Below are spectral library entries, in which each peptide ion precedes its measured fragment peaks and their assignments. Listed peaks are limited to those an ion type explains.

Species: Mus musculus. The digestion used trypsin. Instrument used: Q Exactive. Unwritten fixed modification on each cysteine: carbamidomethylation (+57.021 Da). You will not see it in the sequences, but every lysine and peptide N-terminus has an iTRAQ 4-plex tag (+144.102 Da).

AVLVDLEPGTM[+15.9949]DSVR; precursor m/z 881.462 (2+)
145.108|15% [cleaved tag]
175.119|29% [y1+]
188.151|17% [a1+]
213.160|3% [internal VL]
216.146|61% [b1+]
256.129|4% [internal PGT]
274.187|5% [y2+]
287.220|24% [a2+]
315.215|100% [b2+]
361.219|52% [y3+]
400.304|23% [a3+]
428.299|86% [b3+]
476.246|8% [y4+]
499.373|5% [a4+]
527.368|18% [b4+]
559.283|5% [y5-CH4SO+]
642.395|56% [b5+]
717.353|4% [y7-CH4SO+]
755.478|6% [b6+]
814.406|99% [y8-CH4SO+]
878.403|15% [y8+]
884.523|5% [b7+]
943.448|15% [y9-CH4SO+]
1056.532|44% [y10-CH4SO+]
1120.527|5% [y10+]
1171.558|35% [y11-CH4SO+]
1235.556|4% [y11+]
1270.627|26% [y12-CH4SO+]
1383.711|13% [y13-CH4SO+]
1482.777|6% [y14-CH4SO+]
Estimated confidence: near certain, 98%

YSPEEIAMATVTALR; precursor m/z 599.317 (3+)
102.055|12% [E immonium]
104.053|16% [M immonium]
136.076|35% [Y immonium]
145.109|32% [cleaved tag]
175.119|43% [y1+]
288.203|11% [y2+]
395.206|14% [b2+]
460.287|32% [y4+]
559.356|21% [y5+]
621.300|28% [b4+]
660.403|56% [y6+]
731.442|51% [y7+]
750.343|100% [b5+]
862.484|28% [y8+]
933.520|16% [y9+]
Estimated confidence: near certain, 99%

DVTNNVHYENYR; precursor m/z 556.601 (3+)
110.071|81% [H immonium]
136.076|18% [Y immonium]
145.108|7% [cleaved tag]
158.092|8% [y1-NH3+]
175.119|26% [y1+]
260.136|29% [b1+]
273.135|12% [internal HY-CO]
293.114|7% [internal YE]
301.129|15% [internal HY]
321.156|9% [y2-NH3+]
331.210|7% [a2+]
338.182|7% [y2+]
359.205|25% [b2+]
407.156|8% [internal YEN]
435.199|9% [y3-NH3+]
441.199|19% [y6++]
442.242|17% [b3-H2O+]
452.225|20% [y3+]
460.253|16% [b3+]
574.296|42% [b4+]
581.268|33% [y4+]
660.344|11% [a5+]
671.313|10% [b5-NH3+]
688.339|65% [b5+]
744.332|100% [y5+]
787.408|17% [b6+]
864.364|7% [y6-NH3+]
881.391|58% [y6+]
Estimated confidence: near certain, 99%